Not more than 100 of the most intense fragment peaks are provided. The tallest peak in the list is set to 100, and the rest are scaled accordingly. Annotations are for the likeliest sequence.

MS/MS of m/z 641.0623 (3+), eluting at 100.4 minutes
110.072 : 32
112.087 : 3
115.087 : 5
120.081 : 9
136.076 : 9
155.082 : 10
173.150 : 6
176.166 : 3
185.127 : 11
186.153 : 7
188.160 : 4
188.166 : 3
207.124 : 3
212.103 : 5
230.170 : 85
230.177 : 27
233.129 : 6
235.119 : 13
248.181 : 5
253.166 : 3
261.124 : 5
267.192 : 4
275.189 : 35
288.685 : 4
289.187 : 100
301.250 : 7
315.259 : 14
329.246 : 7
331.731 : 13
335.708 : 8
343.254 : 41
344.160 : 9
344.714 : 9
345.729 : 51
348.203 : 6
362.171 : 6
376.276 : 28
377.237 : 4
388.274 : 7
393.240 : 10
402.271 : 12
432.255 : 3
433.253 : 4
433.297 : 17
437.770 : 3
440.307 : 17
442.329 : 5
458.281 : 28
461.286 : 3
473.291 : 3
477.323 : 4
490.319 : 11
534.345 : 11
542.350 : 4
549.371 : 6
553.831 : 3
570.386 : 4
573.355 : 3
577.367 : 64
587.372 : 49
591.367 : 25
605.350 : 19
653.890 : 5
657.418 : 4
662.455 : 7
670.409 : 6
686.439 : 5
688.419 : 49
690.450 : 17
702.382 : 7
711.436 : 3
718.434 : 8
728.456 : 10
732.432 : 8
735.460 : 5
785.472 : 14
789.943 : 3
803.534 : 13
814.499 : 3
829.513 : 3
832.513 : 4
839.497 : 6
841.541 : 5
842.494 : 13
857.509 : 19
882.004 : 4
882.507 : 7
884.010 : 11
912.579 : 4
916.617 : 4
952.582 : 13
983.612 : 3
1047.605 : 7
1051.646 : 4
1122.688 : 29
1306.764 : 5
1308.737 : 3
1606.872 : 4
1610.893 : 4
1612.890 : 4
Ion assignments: 376.276 y1; 433.297 y2; 534.345 y3; 591.367 y4; 688.419 y5; 344.714 y5++; 785.472 y6; 393.240 y6++; 842.494 y7; 343.254 b1; 440.307 b2; 577.367 b3; 289.187 b3++; 690.450 b4; 345.729 b4++; 803.534 b5; 402.271 b5++; 916.617 b6; 573.355 y4-H2O; 670.409 y5-H2O; 335.708 y5-H2O++; 732.432 y12-H2O++; 315.259 a1; 549.371 a3; 662.455 a4; 155.082 GP internal; 207.124 PH-CO internal; 235.119 PH internal; 348.203 PHL internal; 461.286 PHLL internal; 110.072 imm. H; 136.076 imm. Y; 230.170 intact tag
Top hit: (+229.16)-LPHLLLYGPPGTGK(+229.16)
Reliability: secure
PTMs: a TMT 6/10/11-plex tag on the N-terminus and a TMT 6/10/11-plex tag on K14; Elemental formula: C86[13C]8H151N19[15N]2O21; Precursor mass error: +2.5 ppm; Matched intensity: 57%; Bond coverage: 13 of 13; From protein: Replication factor C subunit 5 (RFC5, P40937); Location: 53-66; Precursor neutral mass: 1920.165 Da
Likely co-fragmented peptide: (+229.16)-LDFLRPYTVPNK(+229.16)/3 at m/z 641.05, with 458.281 b2; 490.319 y2; 587.372 y3; 605.350 b3; 686.439 y4; 718.434 b4; 1047.605 y7

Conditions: Species: Homo sapiens. Conditions of this sample: run type: fraction series; material: cells; fraction: 8. Proteins were proteolysed with trypsin. Measured on Q Exactive HF (HCD).